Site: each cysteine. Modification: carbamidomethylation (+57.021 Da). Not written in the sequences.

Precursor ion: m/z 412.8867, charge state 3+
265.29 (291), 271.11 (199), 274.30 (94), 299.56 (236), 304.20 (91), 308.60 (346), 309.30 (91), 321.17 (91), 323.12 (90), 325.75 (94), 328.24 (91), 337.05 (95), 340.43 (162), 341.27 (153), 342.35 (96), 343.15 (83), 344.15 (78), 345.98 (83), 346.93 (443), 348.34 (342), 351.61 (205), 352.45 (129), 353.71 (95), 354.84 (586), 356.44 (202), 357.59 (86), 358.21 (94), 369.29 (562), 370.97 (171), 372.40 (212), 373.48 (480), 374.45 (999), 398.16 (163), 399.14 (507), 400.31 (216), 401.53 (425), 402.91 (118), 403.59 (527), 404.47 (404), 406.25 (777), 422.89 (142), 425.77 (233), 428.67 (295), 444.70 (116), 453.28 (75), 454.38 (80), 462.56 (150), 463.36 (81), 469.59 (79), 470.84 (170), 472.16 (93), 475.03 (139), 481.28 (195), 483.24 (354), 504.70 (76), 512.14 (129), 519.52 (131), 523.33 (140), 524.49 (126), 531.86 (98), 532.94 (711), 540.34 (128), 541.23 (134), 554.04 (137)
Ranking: unidentified
Observed mass: 1235.638 Da

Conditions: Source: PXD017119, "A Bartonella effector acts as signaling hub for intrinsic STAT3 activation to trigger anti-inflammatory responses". Organism(s): Mus musculus. Experimental condition: strain: JAWS II; extract: TiO2 phosphopeptide enrichment. Run on LTQ Orbitrap Elite. Fragment m/z values are accurate only to about 0.5.